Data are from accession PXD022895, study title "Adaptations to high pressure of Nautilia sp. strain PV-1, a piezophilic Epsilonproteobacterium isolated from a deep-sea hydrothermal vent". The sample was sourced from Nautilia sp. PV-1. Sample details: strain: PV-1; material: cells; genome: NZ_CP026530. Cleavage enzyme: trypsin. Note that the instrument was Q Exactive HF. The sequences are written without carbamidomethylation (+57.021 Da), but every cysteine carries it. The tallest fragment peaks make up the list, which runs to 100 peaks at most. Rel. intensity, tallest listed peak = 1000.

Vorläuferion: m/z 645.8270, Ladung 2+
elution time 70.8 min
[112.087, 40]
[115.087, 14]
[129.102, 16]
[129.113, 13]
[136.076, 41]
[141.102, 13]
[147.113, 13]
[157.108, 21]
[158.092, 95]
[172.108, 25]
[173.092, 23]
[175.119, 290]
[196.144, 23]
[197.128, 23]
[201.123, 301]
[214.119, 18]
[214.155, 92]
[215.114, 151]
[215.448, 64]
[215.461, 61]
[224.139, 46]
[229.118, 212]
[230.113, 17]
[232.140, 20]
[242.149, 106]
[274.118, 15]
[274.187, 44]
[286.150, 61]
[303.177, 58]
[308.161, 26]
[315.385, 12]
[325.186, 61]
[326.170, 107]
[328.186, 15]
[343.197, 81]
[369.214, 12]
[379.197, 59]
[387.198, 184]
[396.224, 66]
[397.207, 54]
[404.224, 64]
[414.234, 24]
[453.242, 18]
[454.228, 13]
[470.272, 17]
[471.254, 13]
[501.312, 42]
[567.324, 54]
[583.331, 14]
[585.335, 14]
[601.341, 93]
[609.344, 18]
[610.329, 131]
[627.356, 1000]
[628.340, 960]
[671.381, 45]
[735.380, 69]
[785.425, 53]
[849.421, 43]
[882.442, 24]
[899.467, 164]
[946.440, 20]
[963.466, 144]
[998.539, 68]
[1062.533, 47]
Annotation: a2 (201.123), y1 (175.119), b2 (229.118), y8-CH4SO (899.467), y8 (963.466), y1-NH3 (158.092), y6 (735.380), y9-CH4SO (998.539), y7-CH4SO (785.425), y9 (1062.533), y6-CH4SO (671.381), y2 (274.187), y7 (849.421), y4 (501.312), imm R-NH3 (112.087), y1-H2O (157.108), y8-NH3 (946.440), b3 (328.186), imm R (129.113)
Hits:
#1 DLVNNSM[+15.9949]NLVR	99%
PTMs: oxidation on M7 | Monoisotopic mass: 1289.6398 Da | Mass error: -0.3 ppm | From protein: Heat shock protein HslVU, ATPase subunit HslU (hslU, B9L5M3) | Position in protein: 101-111